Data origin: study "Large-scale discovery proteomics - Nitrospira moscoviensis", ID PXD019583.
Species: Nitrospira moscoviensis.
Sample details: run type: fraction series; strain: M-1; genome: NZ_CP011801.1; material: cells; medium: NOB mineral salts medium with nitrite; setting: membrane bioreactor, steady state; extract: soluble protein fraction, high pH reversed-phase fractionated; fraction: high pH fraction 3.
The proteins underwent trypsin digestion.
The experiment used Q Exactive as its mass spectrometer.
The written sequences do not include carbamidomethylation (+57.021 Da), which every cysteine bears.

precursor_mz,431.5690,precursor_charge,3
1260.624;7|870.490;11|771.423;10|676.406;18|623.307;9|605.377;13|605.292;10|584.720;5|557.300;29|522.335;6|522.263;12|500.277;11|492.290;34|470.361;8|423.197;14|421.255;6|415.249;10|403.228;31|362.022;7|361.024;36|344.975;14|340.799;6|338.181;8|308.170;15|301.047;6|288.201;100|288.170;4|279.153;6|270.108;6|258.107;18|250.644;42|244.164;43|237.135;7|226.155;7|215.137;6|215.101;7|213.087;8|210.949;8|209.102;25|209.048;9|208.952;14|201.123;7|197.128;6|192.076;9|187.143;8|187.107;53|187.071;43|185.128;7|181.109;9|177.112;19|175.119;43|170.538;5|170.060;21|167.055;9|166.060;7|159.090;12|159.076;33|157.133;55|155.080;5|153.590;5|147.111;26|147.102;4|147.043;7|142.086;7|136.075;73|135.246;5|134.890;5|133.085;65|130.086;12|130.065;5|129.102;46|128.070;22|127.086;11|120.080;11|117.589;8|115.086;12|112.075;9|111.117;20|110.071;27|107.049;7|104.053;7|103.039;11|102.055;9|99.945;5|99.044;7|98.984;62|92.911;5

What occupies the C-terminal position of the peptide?
It is arginine (R).

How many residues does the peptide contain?
The peptide has 12 residues.

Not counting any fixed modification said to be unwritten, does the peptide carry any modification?
No modifications to list.

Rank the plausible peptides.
{"DVAHVTLGPDIR": "firm"}

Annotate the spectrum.
- H immonium, 110.071
- y1, 175.119
- a2, 187.107
- b2, 215.101
- y4²⁺, 250.644
- internal GPD, 270.108
- y5²⁺, 279.153
- y2, 288.201
- internal VAH, 308.170
- internal HVT, 338.181
- y3, 403.228
- b4, 423.197
- y4, 500.277
- b5, 522.263
- y5, 557.300
- b6-H2O, 605.292
- b6, 623.307
- y7, 771.423
- y8, 870.490
Likely interfering peptide: DAALAFVR/2 at m/z 431.74, with b2 187.071, b3 258.107, y3 421.255, y4 492.290, y5 605.377, y6 676.406